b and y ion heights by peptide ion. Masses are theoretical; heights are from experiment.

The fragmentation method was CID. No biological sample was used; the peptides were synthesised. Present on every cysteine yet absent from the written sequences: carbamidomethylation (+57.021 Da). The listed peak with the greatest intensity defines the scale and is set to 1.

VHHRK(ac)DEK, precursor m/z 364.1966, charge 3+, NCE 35
561.288; 0.026 y4
530.295; 0.013 b4
496.257; 0.342 y7^2
472.738; 0.184 b7^2
427.728; 0.974 y6^2
408.217; 1.000 b6^2
374.194; 0.026 b3
350.704; 0.118 b5^2
276.155; 0.342 y2
265.651; 0.079 b4^2
237.135; 0.592 b2
196.095; 0.013 y3^2
147.113; 0.158 y1

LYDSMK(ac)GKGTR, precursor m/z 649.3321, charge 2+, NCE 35
1184.573; 0.030 y10
1123.545; 0.100 b10
1022.498; 0.260 b9
1021.510; 0.740 y9
965.476; 0.100 b8
906.483; 0.410 y8
837.381; 0.030 b7
819.451; 0.280 y7
780.360; 0.100 b6
688.410; 0.540 y6
610.254; 0.070 b5
592.790; 0.880 y10^2
562.276; 0.050 b10^2
518.305; 0.700 y5
511.752; 1.000 b9^2
479.214; 0.080 b4
461.283; 0.190 y4
453.745; 0.930 y8^2
410.229; 0.050 y7^2
392.182; 0.090 b3
344.709; 0.060 y6^2
333.188; 0.340 y3
277.155; 0.080 b2
276.167; 0.050 y2
259.656; 0.020 y5^2

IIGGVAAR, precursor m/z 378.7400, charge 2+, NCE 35
643.389; 0.020 y7
530.305; 1.000 y6
473.283; 0.030 y5
440.287; 0.050 b5
416.262; 0.020 y4
341.218; 0.010 b4
322.198; 0.020 y7^2
317.193; 0.080 y3
284.197; 0.020 b3
227.175; 0.380 b2
175.119; 0.020 y1

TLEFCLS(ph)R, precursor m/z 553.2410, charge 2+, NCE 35
931.363; 0.040 b7
891.343; 0.830 y6
764.365; 0.140 b6
762.300; 0.980 y5
651.281; 0.130 b5
615.232; 0.300 y4
502.717; 0.220 y7^2
491.250; 0.380 b4
455.201; 0.390 y3
446.175; 0.370 y6^2
381.654; 0.110 y5^2
344.182; 0.440 b3
342.117; 0.230 y2
308.120; 0.070 y4^2
215.139; 1.000 b2
175.119; 0.090 y1

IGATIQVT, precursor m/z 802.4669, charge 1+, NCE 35
689.383; 0.030 y7
683.409; 1.000 b7
632.361; 0.030 y6
584.340; 0.200 b6
561.324; 0.030 y5
460.277; 0.020 y4
456.282; 0.070 b5
347.193; 0.060 y3
343.198; 0.050 b4
242.150; 0.020 b3

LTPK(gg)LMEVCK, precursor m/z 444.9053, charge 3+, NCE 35
667.414; 0.040 b5
666.295; 0.050 y5
610.312; 0.030 y9^2
559.788; 1.000 y8^2
554.330; 0.010 b4
535.254; 0.130 y4
513.786; 0.010 b8^2
464.252; 0.020 b7^2
406.212; 0.060 y3
399.731; 0.080 b6^2
390.193; 0.050 y6^2
334.211; 0.100 b5^2
307.143; 0.010 y2
268.131; 0.010 y4^2
215.139; 0.170 b2

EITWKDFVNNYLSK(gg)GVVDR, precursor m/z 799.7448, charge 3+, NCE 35
1610.785; 0.030 b13
1523.753; 0.060 b12
1410.669; 0.060 b11
1378.707; 0.020 y11
1264.664; 0.030 y10
1247.605; 0.090 b10
1150.621; 0.090 y9
1134.592; 0.050 y18^2
1133.563; 0.070 b9
1112.058; 0.120 b18^2
1078.050; 0.190 y17^2
1054.544; 0.070 b17^2
1027.526; 0.210 y16^2
1019.520; 0.150 b8
1005.010; 0.050 b16^2
987.558; 0.660 y8
955.476; 0.050 b15^2
934.487; 0.230 y15^2
926.965; 0.090 b14^2
920.451; 0.080 b7
874.474; 1.000 y7
870.439; 0.140 y14^2
812.926; 0.010 y13^2
805.896; 0.020 b13^2
787.442; 0.430 y6
773.383; 0.110 b6
762.380; 0.290 b12^2
739.392; 0.090 y12^2
705.838; 0.250 b11^2
689.857; 0.130 y11^2
658.356; 0.040 b5
632.836; 0.140 y10^2
624.306; 0.200 b10^2
575.814; 0.080 y9^2
567.285; 0.040 b9^2
545.304; 0.910 y5
530.261; 0.030 b4
510.263; 0.010 b8^2
494.283; 0.240 y8^2
488.283; 0.140 y4
460.729; 0.020 b7^2
437.741; 0.200 y7^2
394.225; 0.070 y6^2
389.214; 0.270 y3
387.195; 0.020 b6^2
344.182; 0.030 b3
329.682; 0.030 b5^2
290.146; 0.080 y2
273.156; 0.020 y5^2
244.645; 0.010 y4^2
243.134; 0.030 b2

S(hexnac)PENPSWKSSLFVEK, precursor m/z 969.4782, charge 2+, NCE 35
1662.801; 0.100 b13
1563.733; 0.030 b12
1550.785; 0.040 y13
1421.742; 0.300 y12
1416.664; 0.070 b11
1307.699; 0.740 y11
1303.580; 0.020 b10
1210.647; 0.090 y10
1129.516; 0.040 b8
1123.615; 0.150 y9
1001.421; 0.010 b7
937.535; 0.400 y8
896.425; 0.030 b14^2
831.904; 0.040 b13^2
824.422; 0.120 y14^2
815.342; 0.050 b6
809.440; 0.260 y7
782.370; 0.030 b12^2
775.896; 0.980 y13^2
722.408; 0.110 y6
711.375; 1.000 y12^2
654.353; 0.090 y11^2
635.376; 0.110 y5
631.257; 0.020 b4
562.311; 0.010 y9^2
522.292; 0.100 y4
517.214; 0.010 b3
375.224; 0.100 y3
276.155; 0.020 y2

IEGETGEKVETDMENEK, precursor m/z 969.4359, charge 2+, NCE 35
1791.759; 0.082 b16
1695.738; 0.102 y15
1662.716; 0.041 b15
1548.673; 0.184 b14
1509.674; 0.122 y13
1419.631; 0.102 b13
1408.626; 0.224 y12
1351.605; 0.082 y11
1288.590; 0.531 b12
1222.562; 0.388 y10
1173.563; 0.102 b11
1094.467; 0.551 y9
1072.516; 0.286 b10
995.399; 0.551 y8
943.473; 0.592 b9
912.894; 0.245 y16^2
896.383; 0.143 b16^2
866.356; 0.367 y7
848.373; 1.000 y15^2
844.405; 0.184 b8
831.862; 0.082 b15^2
819.862; 0.082 y14^2
765.308; 0.163 y6
755.341; 0.306 y13^2
716.310; 0.122 b7
710.319; 0.061 b13^2
704.817; 0.061 y12^2
676.306; 0.082 y11^2
650.281; 0.714 y5
644.799; 0.041 b12^2
611.785; 0.020 y10^2
587.267; 0.041 b6
547.737; 0.041 y9^2
536.761; 0.041 b10^2
519.241; 0.102 y4
472.240; 0.041 b9^2
429.198; 0.041 b4
390.198; 0.122 y3
300.155; 0.020 b3

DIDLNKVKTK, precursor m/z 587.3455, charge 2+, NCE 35
1027.578; 0.130 b9
945.573; 0.390 y8
926.531; 0.170 b8
830.546; 0.320 y7
717.462; 0.710 y6
699.367; 0.070 b6
571.272; 0.120 b5
529.832; 0.770 y9^2
514.293; 0.030 b9^2
475.324; 0.030 y4
473.290; 1.000 y8^2
463.769; 0.010 b8^2
457.229; 0.180 b4
415.777; 0.890 y7^2
359.235; 0.120 y6^2
344.145; 0.800 b3
302.213; 0.010 y5^2
248.160; 0.130 y2
229.118; 0.200 b2